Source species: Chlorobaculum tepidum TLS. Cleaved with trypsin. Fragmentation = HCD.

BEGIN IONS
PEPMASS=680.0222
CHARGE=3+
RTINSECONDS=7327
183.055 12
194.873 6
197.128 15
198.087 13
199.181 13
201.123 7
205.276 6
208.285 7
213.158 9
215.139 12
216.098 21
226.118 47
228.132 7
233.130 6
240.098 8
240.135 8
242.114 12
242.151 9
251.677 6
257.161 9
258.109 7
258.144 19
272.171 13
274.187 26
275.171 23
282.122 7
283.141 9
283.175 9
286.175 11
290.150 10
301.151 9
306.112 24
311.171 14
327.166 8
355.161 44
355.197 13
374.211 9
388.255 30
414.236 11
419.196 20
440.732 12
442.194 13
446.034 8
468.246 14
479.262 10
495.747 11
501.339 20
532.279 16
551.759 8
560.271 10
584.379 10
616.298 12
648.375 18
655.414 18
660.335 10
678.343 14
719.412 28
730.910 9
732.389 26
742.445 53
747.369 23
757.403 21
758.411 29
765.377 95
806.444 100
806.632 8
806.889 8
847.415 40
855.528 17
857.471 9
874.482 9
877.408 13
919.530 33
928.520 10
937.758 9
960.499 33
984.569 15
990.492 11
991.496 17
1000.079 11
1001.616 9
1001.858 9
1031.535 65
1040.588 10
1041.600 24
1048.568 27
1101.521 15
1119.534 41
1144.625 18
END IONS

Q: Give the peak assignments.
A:
275.171: y(2) +QK
388.255: y(3) +L
501.339: y(4) +I
648.375: y(5) +M[Oxidation]
719.412: y(6) +A
806.444: y(7) +S
919.530: y(8) +I
1048.568: y(9) +E
414.236: b(4)
258.144: b(5)++ +T
678.343: b(6) +Y
765.377: b(7) +S
990.492: b(9) +PQ
495.747: b(9)++
1119.534: b(10) +E
560.271: b(10)++
660.335: b(12)++ +IS
257.161: y(2)-H2O
584.379: y(5)-CH4SO
655.414: y(6)-CH4SO
742.445: y(7)-CH4SO
855.528: y(8)-CH4SO
984.569: y(9)-CH4SO
1031.535: y(9)-NH3
747.369: b(7)-H2O
1101.521: b(10)-H2O
551.759: b(10)-NH3++
301.151: int(GDK)
306.112: int(SAM[Oxidation])
355.161: int(PQE)
374.211: int(M[Oxidation]IL)
419.196: int(ISAM[Oxidation])
442.194: int(SPQE)
468.246: int(PQEI)

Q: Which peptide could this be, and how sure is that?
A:
* IGDKTYSPQEISAM[Oxidation]ILQK 99%

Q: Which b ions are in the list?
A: b4, b5, b6, b7, b9, b10 and b12.